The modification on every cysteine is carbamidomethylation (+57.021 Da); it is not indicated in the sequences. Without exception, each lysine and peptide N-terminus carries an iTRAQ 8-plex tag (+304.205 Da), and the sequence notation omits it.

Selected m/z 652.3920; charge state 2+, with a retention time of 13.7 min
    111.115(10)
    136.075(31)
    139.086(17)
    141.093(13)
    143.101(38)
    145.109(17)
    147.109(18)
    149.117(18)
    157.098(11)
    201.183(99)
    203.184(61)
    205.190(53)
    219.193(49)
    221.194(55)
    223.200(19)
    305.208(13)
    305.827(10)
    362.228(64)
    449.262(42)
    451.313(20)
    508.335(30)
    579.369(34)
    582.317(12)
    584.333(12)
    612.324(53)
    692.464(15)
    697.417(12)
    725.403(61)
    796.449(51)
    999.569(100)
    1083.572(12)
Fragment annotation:
  451.313 y1
  508.335 y2
  579.369 y3
  692.464 y4
  362.228 b1
  449.262 b2
  612.324 b3
  725.403 b4
  796.449 b5
  584.333 a3
  136.075 imm. Y
  305.208 whole tag
Top candidate: GSYLAGK
Confidence: high, 99%
Calculated mass: 1302.7757 Da | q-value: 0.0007 | Protein: Glutathione S-transferase (A7XZW3) | Position in protein: 157-163 | Species: Ctenopharyngodon idella | Precursor neutral mass: 1302.769 Da | Order not shown by the fragments: none

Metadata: Protein digestion was performed with trypsin. Instrument used: Q Exactive.